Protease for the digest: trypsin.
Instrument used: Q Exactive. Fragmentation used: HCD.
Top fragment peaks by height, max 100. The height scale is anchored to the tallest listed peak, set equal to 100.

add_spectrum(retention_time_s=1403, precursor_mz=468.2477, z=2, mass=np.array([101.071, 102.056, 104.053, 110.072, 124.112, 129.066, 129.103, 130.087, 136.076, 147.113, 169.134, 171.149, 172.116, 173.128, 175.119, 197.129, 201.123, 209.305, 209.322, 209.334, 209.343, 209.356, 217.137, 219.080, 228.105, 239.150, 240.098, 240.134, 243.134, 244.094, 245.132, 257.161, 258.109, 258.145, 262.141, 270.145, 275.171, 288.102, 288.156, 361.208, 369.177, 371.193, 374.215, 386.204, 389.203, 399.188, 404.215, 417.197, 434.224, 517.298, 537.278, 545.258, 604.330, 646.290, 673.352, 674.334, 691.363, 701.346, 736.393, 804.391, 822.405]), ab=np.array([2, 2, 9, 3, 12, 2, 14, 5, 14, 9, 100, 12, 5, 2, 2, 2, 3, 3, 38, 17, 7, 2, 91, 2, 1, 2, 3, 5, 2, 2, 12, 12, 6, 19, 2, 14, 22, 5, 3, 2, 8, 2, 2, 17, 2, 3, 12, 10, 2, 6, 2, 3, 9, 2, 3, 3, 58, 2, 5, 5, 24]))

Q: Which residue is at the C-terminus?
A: Lysine, symbol K.

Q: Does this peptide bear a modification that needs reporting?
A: No, none.

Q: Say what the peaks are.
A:
* 101.071 = immonium Q
* 102.056 = immonium E
* 104.053 = immonium M
* 129.103 = y1-H2O
* 130.087 = y1-NH3
* 147.113 = y1
* 173.128 = SI-CO internal
* 201.123 = SI internal
* 217.137 = a2
* 219.080 = MS internal
* 240.098 = EQ-H2O internal
* 243.134 = IE internal
* 245.132 = b2
* 257.161 = y2-H2O
* 258.109 = EQ internal
* 258.145 = y2-NH3
* 270.145 = SSI-H2O internal
* 275.171 = y2
* 288.156 = SSI internal
* 371.193 = IEQ internal
* 386.204 = y3-H2O
* 404.215 = y3
* 417.197 = SSIE internal
* 517.298 = y4
* 604.330 = y5
* 673.352 = y6-H2O
* 674.334 = y6-NH3
* 691.363 = y6
* 804.391 = y7-H2O
* 822.405 = y7

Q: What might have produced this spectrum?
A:
1. IMSSIEQK | secure, 99%